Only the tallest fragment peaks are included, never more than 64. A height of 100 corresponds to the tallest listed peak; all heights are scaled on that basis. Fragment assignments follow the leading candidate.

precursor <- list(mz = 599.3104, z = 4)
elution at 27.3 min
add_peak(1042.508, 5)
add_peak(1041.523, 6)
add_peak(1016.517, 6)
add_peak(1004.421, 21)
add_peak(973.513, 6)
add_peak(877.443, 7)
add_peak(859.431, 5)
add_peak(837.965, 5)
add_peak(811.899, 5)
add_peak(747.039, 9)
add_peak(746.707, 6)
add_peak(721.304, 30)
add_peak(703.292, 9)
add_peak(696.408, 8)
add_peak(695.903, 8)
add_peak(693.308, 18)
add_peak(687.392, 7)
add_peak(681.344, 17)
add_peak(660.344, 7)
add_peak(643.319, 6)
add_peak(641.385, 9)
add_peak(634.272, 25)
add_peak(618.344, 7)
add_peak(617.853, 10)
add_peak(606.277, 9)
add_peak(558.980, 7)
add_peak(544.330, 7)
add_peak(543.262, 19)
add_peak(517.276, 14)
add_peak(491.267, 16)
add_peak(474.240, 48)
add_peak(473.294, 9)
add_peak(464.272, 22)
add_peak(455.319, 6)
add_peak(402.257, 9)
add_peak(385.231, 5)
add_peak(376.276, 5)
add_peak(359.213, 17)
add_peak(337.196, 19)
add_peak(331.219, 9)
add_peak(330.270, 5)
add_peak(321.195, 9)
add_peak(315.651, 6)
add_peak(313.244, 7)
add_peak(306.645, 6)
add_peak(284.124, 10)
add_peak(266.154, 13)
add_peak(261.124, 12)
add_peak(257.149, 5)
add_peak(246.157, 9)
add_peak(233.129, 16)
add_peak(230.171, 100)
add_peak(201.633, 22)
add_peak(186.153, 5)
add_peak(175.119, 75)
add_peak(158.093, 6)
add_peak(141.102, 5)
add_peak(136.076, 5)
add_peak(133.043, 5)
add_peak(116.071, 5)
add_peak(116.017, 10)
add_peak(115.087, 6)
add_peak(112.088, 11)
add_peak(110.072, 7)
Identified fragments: y1 = 175.119, y2 = 331.219, y3 = 402.257, y3^2+ = 201.633, y4^2+ = 266.154, y5 = 660.344, y8^2+ = 517.276, y9^2+ = 695.903, y9^3+ = 464.272, b1 = 359.213, b2 = 474.240, b3 = 634.272, b4 = 721.304, b7 = 1004.421, b8^2+ = 681.344, y1-NH3 = 158.093, y3-NH3 = 385.231, y4-H2O^2+ = 257.149, y5-NH3 = 643.319, y8-NH3 = 1016.517, y9-NH3^2+ = 687.392, b4-H2O = 703.292, b11-NH3^2+ = 859.431, a3 = 606.277, a4 = 693.308, int. PY-CO = 233.129, int. PY = 261.124, int. PAD = 284.124, int. K[+229.1629]P = 455.319, int. DK[+229.1629] = 473.294, int. ADK[+229.1629] = 544.330, int. PADK[+229.1629] = 641.385, immonium R-NH3 = 112.088, immonium C(cam) = 133.043, immonium Y = 136.076, intact tag = 230.171, y9^2+ isotope = 696.408
Top hit: [+229.1629]-EDC[+57.0215]SPADK[+229.1629]PYIEEARR
Est. probability: 99%
Next best: none in contention
PTMs: a TMT 6/10/11-plex tag on the N-terminus, carbamidomethylation on C3 and a TMT 6/10/11-plex tag on K8 | Precursor error: +3.1 ppm | Protein match: Carboxymethylenebutenolidase homolog (Cmbl, Q8R1G2) | Protein's organism: Mus musculus | Precursor neutral mass: 2393.212 Da | Order taken from the database: P5-D7, P9-I11

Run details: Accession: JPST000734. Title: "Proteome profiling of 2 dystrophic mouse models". Derived from Mus musculus. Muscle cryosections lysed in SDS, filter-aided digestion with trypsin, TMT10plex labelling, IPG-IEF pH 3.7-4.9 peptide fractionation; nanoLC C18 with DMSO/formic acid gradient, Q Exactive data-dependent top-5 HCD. Sample conditions: strain: C57BL/6 background; material: tibialis anterior muscle; health: mixed: healthy and Duchenne muscular dystrophy models; multiplexed genotypes: wild type, mdx, mdx52 (3 mice each); fraction: IEF fraction 42. Proteolysis was carried out with trypsin. Fragmentation was carried out by HCD, with Q Exactive as the instrument.